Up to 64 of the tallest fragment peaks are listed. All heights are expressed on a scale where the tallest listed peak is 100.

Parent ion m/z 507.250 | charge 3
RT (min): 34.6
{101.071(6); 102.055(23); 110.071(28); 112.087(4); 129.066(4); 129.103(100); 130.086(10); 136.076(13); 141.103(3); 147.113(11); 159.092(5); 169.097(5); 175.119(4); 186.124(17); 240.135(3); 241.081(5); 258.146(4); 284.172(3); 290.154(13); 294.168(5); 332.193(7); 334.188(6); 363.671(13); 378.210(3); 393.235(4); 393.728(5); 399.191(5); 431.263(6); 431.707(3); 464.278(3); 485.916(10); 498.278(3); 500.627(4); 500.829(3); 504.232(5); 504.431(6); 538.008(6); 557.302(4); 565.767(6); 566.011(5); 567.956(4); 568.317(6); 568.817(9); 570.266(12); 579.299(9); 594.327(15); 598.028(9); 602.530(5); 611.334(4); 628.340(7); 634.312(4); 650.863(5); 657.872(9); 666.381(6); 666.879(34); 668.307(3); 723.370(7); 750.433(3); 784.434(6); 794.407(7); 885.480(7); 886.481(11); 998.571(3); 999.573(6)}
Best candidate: RHVADM[Oxidation]AEYVGQK - very strong, 99%
PTMs: oxidation on M6 | Calculated monoisotopic mass: 1518.7249 Da | Explained intensity: 53% | Order taken from the database: R1-H2, G11-Q12
Labelled peaks: y1-H2O (129.103), immonium H (110.071), immonium E (102.055), y5 (594.327), immonium Y (136.076), b5++ (290.154), b6++ (363.671), y1 (147.113), precursor-CH4SO+++ (485.916), y1-NH3 (130.086), b5 (579.299), y3 (332.193), y7 (794.407), y6 (723.370), y4 (431.263), immonium Q (101.071), b7++ (399.191), b2 (294.168), b3 (393.235), y2-NH3 (258.146), immonium R-NH3 (112.087), b4 (464.278)
Another precursor seems to contribute: GKPVHLTGVATTAHK/3 at m/z 506.29, with b2 (186.124), y2 (284.172), y5 (557.302), y6 (628.340), y8 (784.434), y9 (885.480), y10 (998.571)

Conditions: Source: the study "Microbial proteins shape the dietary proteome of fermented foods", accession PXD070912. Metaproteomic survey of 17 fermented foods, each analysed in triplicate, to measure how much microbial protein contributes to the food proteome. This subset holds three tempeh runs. Experimental condition: material: tempeh; extract: SDS lysate, S-Trap tryptic peptides. Protease for the digest: trypsin. Spectra from Orbitrap Exploris 480, fragmentation method HCD.